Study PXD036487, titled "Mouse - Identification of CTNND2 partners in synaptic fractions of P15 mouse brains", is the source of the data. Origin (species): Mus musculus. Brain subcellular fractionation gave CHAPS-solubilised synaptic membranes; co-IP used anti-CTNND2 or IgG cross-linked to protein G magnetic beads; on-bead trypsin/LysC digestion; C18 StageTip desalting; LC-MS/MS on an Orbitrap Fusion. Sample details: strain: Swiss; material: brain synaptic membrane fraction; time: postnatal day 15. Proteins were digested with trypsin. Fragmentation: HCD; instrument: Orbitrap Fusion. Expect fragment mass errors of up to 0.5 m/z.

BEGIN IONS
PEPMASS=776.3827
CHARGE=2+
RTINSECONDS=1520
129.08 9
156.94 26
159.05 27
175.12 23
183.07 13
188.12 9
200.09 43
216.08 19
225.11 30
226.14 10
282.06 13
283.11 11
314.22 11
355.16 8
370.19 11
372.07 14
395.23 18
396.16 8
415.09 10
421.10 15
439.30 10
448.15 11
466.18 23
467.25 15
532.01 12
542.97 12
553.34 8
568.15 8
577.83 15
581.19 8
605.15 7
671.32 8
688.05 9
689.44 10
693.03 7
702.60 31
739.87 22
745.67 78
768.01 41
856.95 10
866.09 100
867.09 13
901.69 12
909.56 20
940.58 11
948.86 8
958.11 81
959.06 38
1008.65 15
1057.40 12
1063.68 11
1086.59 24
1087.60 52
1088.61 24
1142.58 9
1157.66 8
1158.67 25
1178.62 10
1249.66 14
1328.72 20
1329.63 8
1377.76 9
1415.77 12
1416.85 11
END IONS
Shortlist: {"HSGIAPGTEPMPTTR": "secure, 99%"}
Modifications: none | Formula: C65H106N20O22S | Monoisotopic mass: 1550.7511 Da | Intensity explained: 17% | Bonds covered: 7 of 14 | Protein match: Cullin-9 (Cul9, Q80TT8) | Stretches of unproven order: H1-S2, P6-E9, M11-T14
Fragment ions:
175.12: y1+
605.15: y5+
702.60: y6+
1086.59: y10+
225.11: b2+
282.06: b3+
395.23: b4+
466.18: b5+
1377.76: b14+
689.44: b14++
448.15: b5-H2O+
1157.66: y11+ or b12-H2O+